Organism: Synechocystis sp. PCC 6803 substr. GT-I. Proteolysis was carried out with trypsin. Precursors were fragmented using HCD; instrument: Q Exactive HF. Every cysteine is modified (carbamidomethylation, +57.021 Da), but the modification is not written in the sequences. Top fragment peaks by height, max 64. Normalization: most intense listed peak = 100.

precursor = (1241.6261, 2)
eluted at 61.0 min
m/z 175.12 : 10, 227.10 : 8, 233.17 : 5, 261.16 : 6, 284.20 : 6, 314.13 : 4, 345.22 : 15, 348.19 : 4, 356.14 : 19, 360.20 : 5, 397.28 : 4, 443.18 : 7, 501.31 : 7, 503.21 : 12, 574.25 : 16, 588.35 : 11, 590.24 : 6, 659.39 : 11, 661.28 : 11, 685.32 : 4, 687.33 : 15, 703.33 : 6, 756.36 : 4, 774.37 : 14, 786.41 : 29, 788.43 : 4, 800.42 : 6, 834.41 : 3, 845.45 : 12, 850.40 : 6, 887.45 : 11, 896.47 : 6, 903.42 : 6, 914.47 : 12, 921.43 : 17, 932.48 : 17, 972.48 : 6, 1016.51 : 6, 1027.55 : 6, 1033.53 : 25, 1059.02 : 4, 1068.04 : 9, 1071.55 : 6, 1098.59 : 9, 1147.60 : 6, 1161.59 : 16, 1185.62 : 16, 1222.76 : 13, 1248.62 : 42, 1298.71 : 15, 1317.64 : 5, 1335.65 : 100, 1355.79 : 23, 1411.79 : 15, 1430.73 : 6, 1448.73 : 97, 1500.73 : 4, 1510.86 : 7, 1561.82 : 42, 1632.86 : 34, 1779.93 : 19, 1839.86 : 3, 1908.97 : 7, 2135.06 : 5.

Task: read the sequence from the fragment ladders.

The neutral mass is 2481.238 Da for the 2+ precursor at m/z 1241.6261.

y-ion series, C-terminus onward, starting at 19.018 (water plus a proton):
y1 175.12: +156.10 = R
y3 345.22: +170.10 = a gap that could be A + V, or G + L/I
y(n) 501.31: +156.09 = a gap that could be R, or G + V
y(n) 588.35: +87.04 = S
y(n) 659.39: +71.04 = A
y(n) 788.43: +129.04 = E
y(n) 845.45: +57.02 = G
y(n) 932.48: +87.03 = S
y(n) 1033.53: +101.05 = T
y(n) 1161.59: +128.06 = Q
y(n) 1248.62: +87.03 = S
y(n) 1335.65: +87.03 = S
y(n) 1448.73: +113.08 = L/I
y(n) 1561.82: +113.09 = L/I
y(n) 1632.86: +71.04 = A
y(n) 1779.93: +147.07 = F
y(n) 1908.97: +129.04 = E
y(n) 2135.06: +226.09 = a gap that could be E + P
From the last y ion to the whole peptide (MH+): 347.18 = a gap, left open

b ladder from the N-terminus, baseline proton = 1.007:
b2 261.16: +260.15 = a gap that could be F + L/I
b3 348.19: +87.03 = S
b(n) 703.33: +355.14 = a gap, left open
b(n) 850.40: +147.07 = F
b(n) 921.43: +71.03 = A
b(n) 1147.60: +226.17 = maybe L/I + L/I

From these steps alone: [gap 260.15]S[gap 226.09]EFALLSSQTSGEAS[gap 156.09][gap 170.10]R. Read L as L or I.

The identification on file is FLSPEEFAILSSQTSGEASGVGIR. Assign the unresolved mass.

260.15: FL, 260.152 by calculation
226.09: PE, 226.095 by calculation
156.09: GV, 156.090 by calculation
170.10: GI, 170.106 by calculation
Total: 2481.239 Da calculated, 2481.238 Da from the precursor.

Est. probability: 0.99
Identified fragments: 1335.65 = y14 | 1448.73 = y15 | 1248.62 = y13 | 1561.82 = y16 | 1632.86 = y17 | 1033.53 = y11 | 356.14 = internal PEE | 1779.93 = y18 | 932.48 = y10 | 921.43 = b8 | 574.25 = internal PEEFA | 1161.59 = y12 | 687.33 = internal PEEFAI | 345.22 = y3 | 845.45 = y9 | 503.21 = internal PEEF | 914.47 = y10-18 | 588.35 = y6 | 659.39 = y7 | 175.12 = y1 | 1068.04 = y21^2+ | 227.10 = internal PE | 443.18 = internal SPEE | 1908.97 = y19 | 501.31 = y5 | 903.42 = b8-18 | 1430.73 = y15-18 | 261.16 = b2 | 850.40 = b7 | 703.33 = b6 | 1147.60 = b10 | 1016.51 = b9-18 | 233.17 = a2 | 2135.06 = y21 | 1317.64 = y14-18 | 314.13 = internal SPE | 788.43 = y8 | 1059.02 = y21-18^2+ | 348.19 = b3 | 685.32 = b6-18